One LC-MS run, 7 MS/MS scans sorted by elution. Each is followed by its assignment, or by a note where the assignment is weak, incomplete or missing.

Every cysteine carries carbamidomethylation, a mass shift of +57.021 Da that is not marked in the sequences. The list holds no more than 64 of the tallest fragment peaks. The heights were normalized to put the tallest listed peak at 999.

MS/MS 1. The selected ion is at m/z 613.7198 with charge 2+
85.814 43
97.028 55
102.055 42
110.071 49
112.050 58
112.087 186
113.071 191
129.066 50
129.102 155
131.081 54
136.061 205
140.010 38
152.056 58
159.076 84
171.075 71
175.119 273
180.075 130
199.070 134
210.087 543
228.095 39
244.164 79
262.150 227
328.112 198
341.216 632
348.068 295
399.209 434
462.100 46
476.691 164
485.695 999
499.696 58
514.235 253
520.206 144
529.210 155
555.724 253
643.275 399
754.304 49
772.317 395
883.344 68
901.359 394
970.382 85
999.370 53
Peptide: ASS[+79.9663]EEEDHSR
Assignment confidence: confident
Monoisotopic mass: 1225.4248 Da
Fragment ions: immonium E at 102.055; immonium H at 110.071; immonium R-17 at 112.087; a2 at 131.081; b2 at 159.076; y1 at 175.119; b3-98 at 228.095; y2 at 262.150; y3 at 399.209; y8-98^2+ at 485.695; y4 at 514.235; y9-98^2+ at 529.210; y5 at 643.275; y6-18 at 754.304; y6 at 772.317; y7-18 at 883.344; y7 at 901.359; y8-98 at 970.382

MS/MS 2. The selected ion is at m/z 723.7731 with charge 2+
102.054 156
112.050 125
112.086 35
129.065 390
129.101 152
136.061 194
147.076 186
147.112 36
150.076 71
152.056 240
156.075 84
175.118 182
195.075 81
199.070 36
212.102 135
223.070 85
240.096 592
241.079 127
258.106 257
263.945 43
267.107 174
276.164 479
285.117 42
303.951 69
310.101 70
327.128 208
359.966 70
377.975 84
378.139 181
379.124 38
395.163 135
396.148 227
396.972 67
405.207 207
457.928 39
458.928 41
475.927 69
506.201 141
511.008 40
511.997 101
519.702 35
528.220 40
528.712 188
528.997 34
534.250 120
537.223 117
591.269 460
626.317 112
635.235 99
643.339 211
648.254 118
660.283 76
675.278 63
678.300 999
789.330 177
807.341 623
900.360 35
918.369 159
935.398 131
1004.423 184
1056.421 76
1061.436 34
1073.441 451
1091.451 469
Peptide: EQSS[+79.9663]QESGEETR
Assignment confidence: probable
Other possibilities: EQS[+79.9663]SQESGEETR (unlikely)
Monoisotopic mass: 1445.5308 Da
Fragment ions under the best match: a1 at 102.054; immonium R-17 at 112.086; y1 at 175.118; b2-18 at 240.096; b2-17 at 241.079; b2 at 258.106; y2 at 276.164; b3-18 at 327.128; y3 at 405.207; y4 at 534.250; y5 at 591.269; y6-18 at 660.283; y6 at 678.300; y7-18 at 789.330; y7 at 807.341; y8-17 at 918.369; y8 at 935.398; y9-98 at 1004.423; y10-98 at 1091.451

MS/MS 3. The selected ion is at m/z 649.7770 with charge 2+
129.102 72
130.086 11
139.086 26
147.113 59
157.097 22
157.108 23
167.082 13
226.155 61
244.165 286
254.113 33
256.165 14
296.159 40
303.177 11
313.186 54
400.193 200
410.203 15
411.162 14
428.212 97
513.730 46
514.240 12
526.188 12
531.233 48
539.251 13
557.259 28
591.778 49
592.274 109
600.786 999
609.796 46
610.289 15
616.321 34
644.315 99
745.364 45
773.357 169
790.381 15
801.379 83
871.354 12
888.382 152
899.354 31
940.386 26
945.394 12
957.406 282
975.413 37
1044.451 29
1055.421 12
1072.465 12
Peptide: RAGDMLEDS[+79.9663]PK
Assignment confidence: confident
Monoisotopic mass: 1297.5374 Da
Fragment ions: y1-18 at 129.102; y1-17 at 130.086; y1 at 147.113; y2-18 at 226.155; y2 at 244.165; y3-98 at 313.186; b4 at 400.193; y3 at 411.162; y4-98 at 428.212; y4 at 526.188; b5 at 531.233; y5-98 at 557.259; precursor-98^2+ at 600.786; a6 at 616.321; b6 at 644.315; a7 at 745.364; b7 at 773.357; y7-98 at 801.379; b8-17 at 871.354; b8 at 888.382; y7 at 899.354; b9-98 at 957.406

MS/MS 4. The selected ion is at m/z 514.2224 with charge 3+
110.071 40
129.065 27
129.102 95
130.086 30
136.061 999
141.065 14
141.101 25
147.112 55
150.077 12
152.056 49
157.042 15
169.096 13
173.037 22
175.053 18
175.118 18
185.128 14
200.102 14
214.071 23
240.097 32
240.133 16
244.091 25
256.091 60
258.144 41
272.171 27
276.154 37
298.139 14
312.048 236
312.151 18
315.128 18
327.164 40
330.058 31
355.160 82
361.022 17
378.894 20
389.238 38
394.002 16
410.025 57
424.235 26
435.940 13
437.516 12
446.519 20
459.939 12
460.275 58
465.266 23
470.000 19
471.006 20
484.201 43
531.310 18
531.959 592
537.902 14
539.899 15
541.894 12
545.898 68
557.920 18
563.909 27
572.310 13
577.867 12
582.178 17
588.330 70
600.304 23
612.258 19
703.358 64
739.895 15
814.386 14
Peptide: ADS[+79.9663]VEQQDGAALEK
Assignment confidence: confident
Monoisotopic mass: 1539.6454 Da
Fragment ions: y1-18 at 129.102; y1-17 at 130.086; y1 at 147.112; b3-98 at 256.091; y2-18 at 258.144; y2 at 276.154; b4-98 at 355.160; y3 at 389.238; y4 at 460.275; b5-98 at 484.201; y5 at 531.310; b5 at 582.178; y6 at 588.330; b6-98 at 612.258; y7 at 703.358; y8-17 at 814.386

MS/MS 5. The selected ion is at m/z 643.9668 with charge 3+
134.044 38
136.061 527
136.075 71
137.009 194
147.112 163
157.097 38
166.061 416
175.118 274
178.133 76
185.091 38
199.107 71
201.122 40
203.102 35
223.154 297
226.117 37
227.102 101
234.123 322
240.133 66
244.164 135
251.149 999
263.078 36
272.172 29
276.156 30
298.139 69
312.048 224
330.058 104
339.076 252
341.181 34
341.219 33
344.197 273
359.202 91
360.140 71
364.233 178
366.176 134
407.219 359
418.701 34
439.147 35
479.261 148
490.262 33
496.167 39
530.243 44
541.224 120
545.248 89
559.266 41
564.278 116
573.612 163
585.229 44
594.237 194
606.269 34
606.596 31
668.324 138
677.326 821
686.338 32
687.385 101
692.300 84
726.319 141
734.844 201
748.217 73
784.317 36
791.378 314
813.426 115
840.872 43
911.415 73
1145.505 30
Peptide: IHIDPEAQDGS[+79.9663]PATSRR
Assignment confidence: probable
Monoisotopic mass: 1928.8742 Da
Fragment ions: y1 at 175.118; internal-PE-28 at 199.107; a2 at 223.154; internal-PE at 227.102; b4^2+ at 240.133; b2 at 251.149; internal-PEA at 298.139; y6^2+ at 344.197; b3 at 364.233; internal-HID at 366.176; y8-98^2+ at 407.219; b4 at 479.261; b10-17^2+ at 530.243; internal-PEAQD at 541.224; y11-98^2+ at 564.278; y16^3+ at 606.269; y13-98^2+ at 677.326; y6 at 687.385; y13^2+ at 726.319; y14-98^2+ at 734.844; y15-98^2+ at 791.378; y8-98 at 813.426; y8 at 911.415; b11-98 at 1145.505

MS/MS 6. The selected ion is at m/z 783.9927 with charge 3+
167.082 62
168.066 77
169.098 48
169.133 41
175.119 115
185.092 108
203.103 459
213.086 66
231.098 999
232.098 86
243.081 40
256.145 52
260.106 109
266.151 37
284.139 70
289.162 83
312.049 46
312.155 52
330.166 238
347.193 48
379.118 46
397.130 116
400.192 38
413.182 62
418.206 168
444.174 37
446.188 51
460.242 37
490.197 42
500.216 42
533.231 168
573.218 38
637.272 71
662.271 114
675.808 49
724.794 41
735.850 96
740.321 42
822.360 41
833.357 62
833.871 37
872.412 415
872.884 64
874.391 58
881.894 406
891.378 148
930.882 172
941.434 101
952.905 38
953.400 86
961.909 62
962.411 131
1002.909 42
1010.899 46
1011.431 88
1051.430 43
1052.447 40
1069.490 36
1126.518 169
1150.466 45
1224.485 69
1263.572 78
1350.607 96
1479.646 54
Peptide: TEVCPWESHGQS[+79.9663]PLEDENR
Assignment confidence: probable
Monoisotopic mass: 2348.9369 Da
Fragment ions: y1 at 175.119; a2 at 203.103; b2-18 at 213.086; b2 at 231.098; internal-PW-28 at 256.145; internal-VC at 260.106; internal-PW at 284.139; y2 at 289.162; b3-18 at 312.155; b3 at 330.166; y3-18 at 400.192; internal-PWE at 413.182; y3 at 418.206; b4 at 490.197; internal-PWES at 500.216; y4 at 533.231; internal-PWESH at 637.272; y5 at 662.271; y12-98^2+ at 675.808; y12^2+ at 724.794; y13-98^2+ at 740.321; y7 at 872.412; y15-98^2+ at 881.894; y15^2+ at 930.882; y8-98 at 941.434; y16-98^2+ at 961.909; y16-98^2+ iso1 at 962.411; y16^2+ at 1010.899; y17-18^2+ at 1051.430; y9-98 at 1069.490; y10-98 at 1126.518; y10 at 1224.485; y11-98 at 1263.572; y12-98 at 1350.607; y13-98 at 1479.646

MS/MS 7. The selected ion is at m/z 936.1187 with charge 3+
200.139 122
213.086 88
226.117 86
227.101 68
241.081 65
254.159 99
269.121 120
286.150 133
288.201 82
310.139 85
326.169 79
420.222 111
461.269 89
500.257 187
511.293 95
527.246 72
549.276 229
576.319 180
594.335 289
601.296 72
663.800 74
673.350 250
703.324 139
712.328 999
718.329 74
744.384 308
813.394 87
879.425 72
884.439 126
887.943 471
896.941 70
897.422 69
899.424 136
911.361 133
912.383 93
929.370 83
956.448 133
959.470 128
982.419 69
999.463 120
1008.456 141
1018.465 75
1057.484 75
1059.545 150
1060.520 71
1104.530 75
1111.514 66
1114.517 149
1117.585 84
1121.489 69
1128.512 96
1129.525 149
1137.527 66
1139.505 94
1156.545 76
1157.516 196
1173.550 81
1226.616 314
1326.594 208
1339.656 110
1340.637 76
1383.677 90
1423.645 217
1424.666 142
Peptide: LIPPVGS[+79.9663]PGSSTPLPPDGTGPNSTPNNR
Assignment confidence: possible
Other possibilities: LIPPVGSPGSST[+79.9663]PLPPDGTGPNSTPNNR (unlikely); LIPPVGSPGSS[+79.9663]TPLPPDGTGPNSTPNNR (unlikely); LIPPVGSPGS[+79.9663]STPLPPDGTGPNSTPNNR (unlikely)
Fragment ions under the best match: internal-GPN at 269.121; internal-PPD at 310.139; y4 at 500.257; internal-PGSSTP at 527.246; y5 at 601.296; y13^2+ at 663.800; y14-18^2+ at 703.324; y14^2+ at 712.328; y8 at 899.424; y9 at 956.448; y10 at 1057.484; y11 at 1114.517; b12 at 1173.550; y13 at 1326.594; b14 at 1383.677; y14 at 1423.645

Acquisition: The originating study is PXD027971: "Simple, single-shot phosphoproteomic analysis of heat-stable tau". The study's record names Macaca mulatta and Rattus norvegicus. Digestion enzyme: trypsin. Recorded on Q Exactive.